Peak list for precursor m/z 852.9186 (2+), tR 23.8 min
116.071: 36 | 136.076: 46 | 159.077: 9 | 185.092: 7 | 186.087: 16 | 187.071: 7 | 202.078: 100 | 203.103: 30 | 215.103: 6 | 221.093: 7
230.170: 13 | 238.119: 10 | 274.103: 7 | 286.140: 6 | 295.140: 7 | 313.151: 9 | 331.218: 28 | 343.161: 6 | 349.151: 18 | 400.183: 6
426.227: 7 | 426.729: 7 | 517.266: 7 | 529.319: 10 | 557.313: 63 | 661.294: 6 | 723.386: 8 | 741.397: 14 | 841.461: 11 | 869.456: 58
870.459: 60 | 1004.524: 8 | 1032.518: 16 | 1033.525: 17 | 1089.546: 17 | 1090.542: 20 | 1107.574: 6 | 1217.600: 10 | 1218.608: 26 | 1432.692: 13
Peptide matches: {"(tmt)-TPEPSQYGQVDASP": 0.99}
Calculated monoisotopic mass: 1703.8205 Da | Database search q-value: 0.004 | Neutral mass: 1703.823 Da
Annotated peaks: y(1) = 116.07 | Imm-Y = 136.08 | int AS = 159.08 | y(2)-H2O = 185.09 | int GQ = 186.09 | int DA = 187.07 | y(2) = 203.10 | int VD = 215.10 | int YG = 221.09 | whole tag = 230.17 | int DAS = 274.10 | int VDA = 286.14 | int PSQ-H2O = 295.14 | int PSQ = 313.15 | b(1) = 331.22 | int QVD = 343.16 | int QYG = 349.15 | int GQVD = 400.18 | a(3) = 529.32 | b(3) = 557.31 | int PSQYGQ = 661.29 | b(5)-H2O = 723.39 | b(5) = 741.40 | a(6) = 841.46 | b(6) = 869.46 | b(6) 13C = 870.46 | a(7) = 1004.52 | b(7) = 1032.52 | b(7) 13C = 1033.53 | b(8) = 1089.55 | b(8) 13C = 1090.54 | b(9) = 1217.60

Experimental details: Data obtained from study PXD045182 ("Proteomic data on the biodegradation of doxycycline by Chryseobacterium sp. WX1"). Organism: Chryseobacterium sp. P567. Conditions of this sample: strain: WX1; material: cells; time: 24 h; medium: doxycycline degradation medium. Proteins were subjected to digestion with trypsin. Which instrument and fragmentation? Orbitrap Exploris 480 and HCD.